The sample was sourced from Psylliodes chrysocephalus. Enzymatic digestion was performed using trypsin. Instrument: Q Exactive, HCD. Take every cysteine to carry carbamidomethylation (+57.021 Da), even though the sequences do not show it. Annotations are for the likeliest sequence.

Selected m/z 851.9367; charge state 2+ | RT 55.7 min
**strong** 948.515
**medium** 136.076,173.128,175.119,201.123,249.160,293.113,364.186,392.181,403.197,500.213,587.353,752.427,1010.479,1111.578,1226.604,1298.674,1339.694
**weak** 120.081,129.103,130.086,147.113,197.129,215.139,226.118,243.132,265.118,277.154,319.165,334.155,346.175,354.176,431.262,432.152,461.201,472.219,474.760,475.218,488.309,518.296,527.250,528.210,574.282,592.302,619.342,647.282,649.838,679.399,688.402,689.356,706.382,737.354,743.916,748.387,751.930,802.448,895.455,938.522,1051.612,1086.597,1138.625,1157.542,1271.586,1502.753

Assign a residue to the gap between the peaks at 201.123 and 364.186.
The observed gap, 163.063, agrees with the residue mass of tyrosine (Y), 163.063.

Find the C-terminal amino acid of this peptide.
It is arginine (R).

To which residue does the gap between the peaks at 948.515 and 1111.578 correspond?
Between the peaks lies a gap of 163.063, matching tyrosine (Y), for which the residue mass is 163.063.

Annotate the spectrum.
175.119 [y1] | 587.353 [y5] | 688.402 [y6] | 948.515 [y8] | 474.760 [y8^2] | 1111.578 [y9] | 1226.604 [y10] | 1339.694 [y11] | 1502.753 [y12] | 201.123 [b2] | 364.186 [b3] | 592.302 [b5] | 346.175 [b3-H2O] | 574.282 [b5-H2O] | 737.354 [b6-H2O] | 173.128 [a2] | 197.129 [internal-TL-H2O] | 215.139 [internal-TL] | 249.160 [internal-YL-CO] | 265.118 [internal-YT] | 277.154 [internal-YL] | 392.181 [internal-YLD] | 136.076 [imm(Y)]

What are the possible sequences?
TVYLDYPYTPTTLR
Posterior probability: 99%
Next best: nothing close